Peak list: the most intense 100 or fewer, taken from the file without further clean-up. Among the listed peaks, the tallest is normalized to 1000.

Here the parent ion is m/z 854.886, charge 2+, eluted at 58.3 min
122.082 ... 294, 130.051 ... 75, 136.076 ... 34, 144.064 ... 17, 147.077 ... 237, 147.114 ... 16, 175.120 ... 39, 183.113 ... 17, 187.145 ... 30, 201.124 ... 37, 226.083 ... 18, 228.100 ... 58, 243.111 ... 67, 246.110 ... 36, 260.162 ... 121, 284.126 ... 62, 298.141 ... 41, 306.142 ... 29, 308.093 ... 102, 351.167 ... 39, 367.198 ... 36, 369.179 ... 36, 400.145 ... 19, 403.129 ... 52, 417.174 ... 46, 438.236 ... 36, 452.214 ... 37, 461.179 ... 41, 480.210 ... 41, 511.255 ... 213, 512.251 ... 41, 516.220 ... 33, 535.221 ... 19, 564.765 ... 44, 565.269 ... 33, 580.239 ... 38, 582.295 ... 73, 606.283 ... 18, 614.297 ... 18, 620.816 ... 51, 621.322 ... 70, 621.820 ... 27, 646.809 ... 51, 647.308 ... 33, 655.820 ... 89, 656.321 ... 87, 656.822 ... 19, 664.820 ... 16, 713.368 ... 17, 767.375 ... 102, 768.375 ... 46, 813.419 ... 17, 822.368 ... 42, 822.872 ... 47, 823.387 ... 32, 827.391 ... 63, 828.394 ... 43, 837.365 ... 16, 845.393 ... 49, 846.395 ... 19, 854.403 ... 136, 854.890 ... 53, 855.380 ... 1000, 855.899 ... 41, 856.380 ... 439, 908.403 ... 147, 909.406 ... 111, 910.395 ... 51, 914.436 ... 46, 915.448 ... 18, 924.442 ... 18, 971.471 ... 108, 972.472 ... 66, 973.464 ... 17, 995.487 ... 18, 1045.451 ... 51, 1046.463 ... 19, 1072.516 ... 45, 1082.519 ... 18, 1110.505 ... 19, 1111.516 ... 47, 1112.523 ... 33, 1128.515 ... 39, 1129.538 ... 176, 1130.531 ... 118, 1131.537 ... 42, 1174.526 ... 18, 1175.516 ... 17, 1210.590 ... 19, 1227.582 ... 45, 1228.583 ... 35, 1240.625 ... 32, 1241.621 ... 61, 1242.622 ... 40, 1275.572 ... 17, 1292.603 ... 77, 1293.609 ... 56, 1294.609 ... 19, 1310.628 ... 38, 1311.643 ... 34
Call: SSNQYGTGFGQGSAGYK
Confidence: confident, 99%
Alternative assignments: n/a
Molecular formula: C73H105N21O27 | Calculated mass: 1707.7489 Da | Bonds covered: 10 of 16 | Protein: Secreted salivary gland peptide, putative (IscW_ISCW021561, B7Q6K0) | Protein positions: 57-73 | Species: Ixodes scapularis
Fragment annotation: imm. Y (136.076) | a2 (147.077) | y1 (147.114) | GQG internal (243.111) | y3 (367.198) | b4-NH3 (400.145) | b4 (417.174) | y4 (438.236) | b5 (580.239) | y6 (582.295) | y13(2+) (646.809) | y13(2+) M+1 (647.308) | y8 (767.375) | y8 M+1 (768.375) | precursor(2+) (854.890) | y9 (914.436) | y10 (971.471) | y10 M+1 (972.472) | y11 (1072.516) | y12-H2O (1111.516) | y12-H2O M+1 (1112.523) | y12 (1129.538) | y13-NH3 (1275.572) | y13 (1292.603) | y13 M+1 (1293.609) | y13 M+2 (1294.609)

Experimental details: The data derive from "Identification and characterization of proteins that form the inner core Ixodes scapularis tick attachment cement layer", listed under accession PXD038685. The study's record names Ixodes scapularis and Oryctolagus cuniculus. Experimental condition: extract: urea protein extract, trypsin digest. Digestion enzyme: trypsin. The measurements were made on Q Exactive HF.